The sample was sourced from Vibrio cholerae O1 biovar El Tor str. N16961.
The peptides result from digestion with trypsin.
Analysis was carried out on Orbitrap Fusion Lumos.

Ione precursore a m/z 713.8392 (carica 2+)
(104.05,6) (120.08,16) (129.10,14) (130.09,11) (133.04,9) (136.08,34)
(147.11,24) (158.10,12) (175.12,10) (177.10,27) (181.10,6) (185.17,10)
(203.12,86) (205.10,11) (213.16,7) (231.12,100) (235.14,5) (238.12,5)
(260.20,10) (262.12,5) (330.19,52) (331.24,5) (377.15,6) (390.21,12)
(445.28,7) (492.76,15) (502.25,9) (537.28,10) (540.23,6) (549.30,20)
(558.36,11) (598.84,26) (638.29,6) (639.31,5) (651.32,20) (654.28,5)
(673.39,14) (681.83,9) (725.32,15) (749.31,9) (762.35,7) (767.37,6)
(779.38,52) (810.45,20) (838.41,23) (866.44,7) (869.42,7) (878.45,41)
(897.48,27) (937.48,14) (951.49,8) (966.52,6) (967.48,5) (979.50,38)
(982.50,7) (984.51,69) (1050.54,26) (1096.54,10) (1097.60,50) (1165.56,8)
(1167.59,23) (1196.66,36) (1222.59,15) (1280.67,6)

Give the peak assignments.
779.38	y7
878.45	y8
979.50	y9
177.10	a2
1050.54	y10
651.32	y6
120.08	Imm-F
1222.59	y12
390.21	y4
205.10	b2
537.28	y5
175.12	y1
1165.56	y11
762.35	y7-NH3
377.15	b4
262.12	b3

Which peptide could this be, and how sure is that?
GFGDATVQNFGSAR - 0.99

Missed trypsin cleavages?
No site was missed.

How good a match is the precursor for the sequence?
The computed m/z is 713.8391; the error is therefore +0.1 ppm.

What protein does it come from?
Protein-export membrane protein SecF (secF, Q9KTY6), residues 73 to 86.

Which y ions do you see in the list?
y1, y4, y5, y6, y7, y8, y9, y10, y11 and y12.